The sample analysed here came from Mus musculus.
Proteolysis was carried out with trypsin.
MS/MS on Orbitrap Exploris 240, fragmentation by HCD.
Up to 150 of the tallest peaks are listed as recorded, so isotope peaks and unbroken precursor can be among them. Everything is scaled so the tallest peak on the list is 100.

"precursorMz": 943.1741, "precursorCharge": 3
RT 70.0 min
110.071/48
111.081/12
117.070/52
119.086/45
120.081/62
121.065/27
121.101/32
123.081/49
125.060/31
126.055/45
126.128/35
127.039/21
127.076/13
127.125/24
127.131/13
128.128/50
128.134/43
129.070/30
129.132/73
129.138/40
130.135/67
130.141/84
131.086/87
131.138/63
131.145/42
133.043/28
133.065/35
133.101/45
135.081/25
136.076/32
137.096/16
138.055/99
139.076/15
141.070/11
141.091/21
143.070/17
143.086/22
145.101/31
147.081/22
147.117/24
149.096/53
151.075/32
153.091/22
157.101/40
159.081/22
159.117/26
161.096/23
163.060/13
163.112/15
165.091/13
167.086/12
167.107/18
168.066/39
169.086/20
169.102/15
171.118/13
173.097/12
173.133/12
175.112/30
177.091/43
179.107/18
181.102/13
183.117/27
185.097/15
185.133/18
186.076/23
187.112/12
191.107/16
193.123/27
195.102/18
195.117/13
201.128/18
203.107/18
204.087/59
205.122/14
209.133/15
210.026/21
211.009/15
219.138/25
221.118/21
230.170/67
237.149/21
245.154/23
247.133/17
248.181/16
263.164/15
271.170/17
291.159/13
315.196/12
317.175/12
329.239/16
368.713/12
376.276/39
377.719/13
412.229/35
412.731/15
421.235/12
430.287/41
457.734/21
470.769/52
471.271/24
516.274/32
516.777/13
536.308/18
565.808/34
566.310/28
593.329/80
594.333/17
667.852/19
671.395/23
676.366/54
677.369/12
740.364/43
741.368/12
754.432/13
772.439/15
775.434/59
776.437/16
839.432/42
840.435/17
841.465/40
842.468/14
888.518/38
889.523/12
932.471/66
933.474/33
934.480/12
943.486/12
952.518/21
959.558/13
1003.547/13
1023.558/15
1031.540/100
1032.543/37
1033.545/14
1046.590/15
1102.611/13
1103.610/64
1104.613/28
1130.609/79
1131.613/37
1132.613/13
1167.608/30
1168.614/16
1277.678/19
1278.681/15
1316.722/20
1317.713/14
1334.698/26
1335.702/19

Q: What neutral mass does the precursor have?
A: Taking the proton mass 1.00728 off the m/z and then multiplying by 3 gives 2826.500 Da.

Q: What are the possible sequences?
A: [TMT6plex]-VTPGSTC[Carbamidomethyl]VVFGLGGVGSAIVM[Oxidation]GC[Carbamidomethyl]K[TMT6plex] - near certain, 99%

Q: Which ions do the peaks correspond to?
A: 120.081 is immonium F | 126.128 is tag reporter | 127.125 is tag reporter | 127.131 is tag reporter | 128.128 is tag reporter | 128.134 is tag reporter | 129.132 is tag reporter | 129.138 is tag reporter | 130.135 is tag reporter | 130.141 is tag reporter | 131.138 is tag reporter | 131.145 is tag reporter | 133.043 is immonium C(cam) | 230.170 is tag ion | 329.239 is b1 | 376.276 is y1 | 430.287 is b2 | 536.308 is y2 | 593.329 is y3 | 594.333 is y3+i | 671.395 is b5 | 676.366 is y4-64 | 677.369 is y4-64+i | 740.364 is y4 | 741.368 is y4+i | 754.432 is b6-18 | 772.439 is b6 | 775.434 is y5-64 | 776.437 is y5-64+i | 839.432 is y5 | 840.435 is y5+i | 888.518 is y6-64 | 889.523 is y6-64+i | 932.471 is b7 | 933.474 is b7+i | 934.480 is b7+2i | 952.518 is y6 | 959.558 is y7-64 | 1003.547 is a8 | 1023.558 is y7 | 1031.540 is b8 | 1032.543 is b8+i | 1033.545 is b8+2i | 1046.590 is y8-64 | 1102.611 is a9 | 1103.610 is y9-64 | 1104.613 is y9-64+i | 1130.609 is b9 | 1131.613 is b9+i | 1132.613 is b9+2i | 1167.608 is y9 | 1168.614 is y9+i | 1277.678 is b10 | 1278.681 is b10+i | 1316.722 is y12-64 | 1334.698 is b11 | 1335.702 is b11+i

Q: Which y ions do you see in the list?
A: y1, y2, y3, y4, y5, y6, y7 and y9.

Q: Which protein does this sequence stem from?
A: Alcohol dehydrogenase 6A (class V) (Adh6a, E9Q5Z6), residues 190 to 213.

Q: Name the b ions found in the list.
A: b1, b2, b5, b6, b7, b8, b9, b10 and b11.